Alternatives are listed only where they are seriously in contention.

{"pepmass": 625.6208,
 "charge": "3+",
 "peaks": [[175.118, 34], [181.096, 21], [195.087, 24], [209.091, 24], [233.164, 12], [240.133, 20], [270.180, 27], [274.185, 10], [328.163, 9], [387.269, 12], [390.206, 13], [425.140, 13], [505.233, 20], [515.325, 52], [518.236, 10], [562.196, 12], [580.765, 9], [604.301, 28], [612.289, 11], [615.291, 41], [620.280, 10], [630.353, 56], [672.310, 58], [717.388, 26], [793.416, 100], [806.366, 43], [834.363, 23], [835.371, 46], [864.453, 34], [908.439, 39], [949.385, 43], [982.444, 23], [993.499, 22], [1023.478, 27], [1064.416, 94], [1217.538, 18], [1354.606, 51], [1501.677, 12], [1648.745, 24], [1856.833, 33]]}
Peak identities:
- y6, 793.416
- b9-18, 1064.416
- y5, 630.353
- y4, 515.325
- y11, 1354.606
- b8-18, 949.385
- y7, 908.439
- y1, 175.118
- y8, 1023.478
- int HG, 195.087
- b2-18, 209.091
- y13, 1648.745
- b7-18, 834.363
- y10, 1217.538
- int GHDN[Deamidated], 425.140
- y12, 1501.677
- y3, 387.269
- y2, 274.185
- y9(2+), 580.765
Candidate: EPFFHGHDN[Deamidated]YDQLVR
Certainty: 0.99
Intensity explained: 56% | Protein match: Casein kinase II subunit alpha (kin-3, P18334) | Position in protein: 229-243 | Protein's organism: Caenorhabditis elegans | Order taken from the database: E1-P2

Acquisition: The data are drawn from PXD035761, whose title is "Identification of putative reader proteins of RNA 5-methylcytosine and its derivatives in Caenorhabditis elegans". Organism of origin: Caenorhabditis elegans. Sample conditions: material: whole worm lysate, RNA bait pulldown; time: gravid adult; medium: NGM plates with E. coli HB101. Cleaved with trypsin. Acquisition was done on Q Exactive. These are deconvoluted peaks, so an ion of higher charge, the precursor included, can appear at its 1+ m/z.